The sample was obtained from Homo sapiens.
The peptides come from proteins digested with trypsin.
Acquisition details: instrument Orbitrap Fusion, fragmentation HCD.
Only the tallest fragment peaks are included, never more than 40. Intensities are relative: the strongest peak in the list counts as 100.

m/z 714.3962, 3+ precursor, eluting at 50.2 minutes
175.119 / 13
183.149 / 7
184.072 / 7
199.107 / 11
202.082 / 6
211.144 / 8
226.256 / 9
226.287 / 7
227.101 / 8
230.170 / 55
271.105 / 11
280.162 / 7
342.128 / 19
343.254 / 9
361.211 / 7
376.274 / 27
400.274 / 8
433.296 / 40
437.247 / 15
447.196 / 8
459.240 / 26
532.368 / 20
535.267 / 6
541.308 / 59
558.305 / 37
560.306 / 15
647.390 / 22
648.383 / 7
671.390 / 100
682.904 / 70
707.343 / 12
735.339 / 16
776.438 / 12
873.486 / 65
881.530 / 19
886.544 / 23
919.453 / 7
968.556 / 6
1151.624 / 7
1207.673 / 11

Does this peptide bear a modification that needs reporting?
Yes, the peptide carries a TMT 6/10/11-plex tag on the N-terminus and a TMT 6/10/11-plex tag on K16.

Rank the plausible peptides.
(+229.16)-NDVLPLSNSVPEDVGK(+229.16) (firm)

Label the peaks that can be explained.
376.274: y1 | 433.296: y2 | 532.368: y3 | 647.390: y4 | 776.438: y5 | 873.486: y6 | 437.247: y6²⁺ | 459.240: b2 | 558.305: b3 | 671.390: b4 | 881.530: b6 | 968.556: b7 | 1151.624: b9-H2O | 183.149: LP-CO internal | 184.072: SN-H2O internal | 199.107: PE-CO internal | 202.082: SN internal | 211.144: LP internal | 227.101: PE internal | 342.128: PED internal | 230.170: intact tag

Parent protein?
Small glutamine-rich tetratricopeptide repeat-containing protein beta (SGTB, Q96EQ0), residues 69 to 84.

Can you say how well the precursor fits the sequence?
Using the theoretical m/z of 714.4000, one obtains an error of -5.3 ppm.

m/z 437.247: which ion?
Peak at m/z 437.247, assigned y6²⁺: the last 6 residues (PEDVGK), charge 2+.